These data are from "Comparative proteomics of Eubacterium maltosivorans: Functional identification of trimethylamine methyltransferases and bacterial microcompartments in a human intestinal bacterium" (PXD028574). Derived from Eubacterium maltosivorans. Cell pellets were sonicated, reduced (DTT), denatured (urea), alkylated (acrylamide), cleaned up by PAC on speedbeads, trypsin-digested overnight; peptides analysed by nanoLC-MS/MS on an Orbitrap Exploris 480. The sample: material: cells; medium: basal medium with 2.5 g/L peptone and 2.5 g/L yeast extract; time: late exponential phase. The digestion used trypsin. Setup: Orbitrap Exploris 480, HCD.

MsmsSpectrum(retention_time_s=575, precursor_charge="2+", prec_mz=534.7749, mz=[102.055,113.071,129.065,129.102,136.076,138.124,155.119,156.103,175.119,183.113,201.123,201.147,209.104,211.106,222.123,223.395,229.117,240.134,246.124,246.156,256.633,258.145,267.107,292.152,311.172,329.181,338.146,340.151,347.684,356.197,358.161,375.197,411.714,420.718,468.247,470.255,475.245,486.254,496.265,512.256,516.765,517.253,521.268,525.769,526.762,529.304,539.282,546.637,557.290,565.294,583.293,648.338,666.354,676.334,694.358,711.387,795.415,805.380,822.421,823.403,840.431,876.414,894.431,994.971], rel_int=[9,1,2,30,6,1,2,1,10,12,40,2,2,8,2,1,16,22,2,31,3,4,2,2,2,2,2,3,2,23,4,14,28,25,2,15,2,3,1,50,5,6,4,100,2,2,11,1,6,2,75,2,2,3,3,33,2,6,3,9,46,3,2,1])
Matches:
1) EVEKAHEAR (confidence 99%)
Mods: none; Molecular formula: C44H73N15O16; Monoisotopic mass: 1067.5360 Da; Intensity explained: 87%; Protein: Rubrerythrin family protein (CPZ25_011190, A0A4P9C8N2); Protein's organism: Eubacterium maltosivorans; Observed mass: 1067.535 Da; Order not fixed by the main ion series: none
Labelled peaks: 175.12 -> y1 | 246.16 -> y2 | 375.20 -> y3 | 512.26 -> y4 | 256.63 -> y4^2 | 583.29 -> y5 | 292.15 -> y5^2 | 711.39 -> y6 | 356.20 -> y6^2 | 840.43 -> y7 | 420.72 -> y7^2 | 470.26 -> y8^2 | 229.12 -> b2 | 358.16 -> b3 | 486.25 -> b4 | 557.29 -> b5 | 694.36 -> b6 | 347.68 -> b6^2 | 823.40 -> b7 | 894.43 -> b8 | 822.42 -> y7-H2O | 411.71 -> y7-H2O^2 | 211.11 -> b2-H2O | 340.15 -> b3-H2O | 468.25 -> b4-H2O | 539.28 -> b5-H2O | 676.33 -> b6-H2O | 805.38 -> b7-H2O | 876.41 -> b8-H2O | 102.06 -> a1 | 201.12 -> a2 | 666.35 -> a6 | 525.77 -> parent-H2O^2 | 209.10 -> int AH | 240.13 -> int EK-H2O | 258.15 -> int EK | 267.11 -> int HE | 311.17 -> int EKA-H2O | 329.18 -> int EKA | 338.15 -> int AHE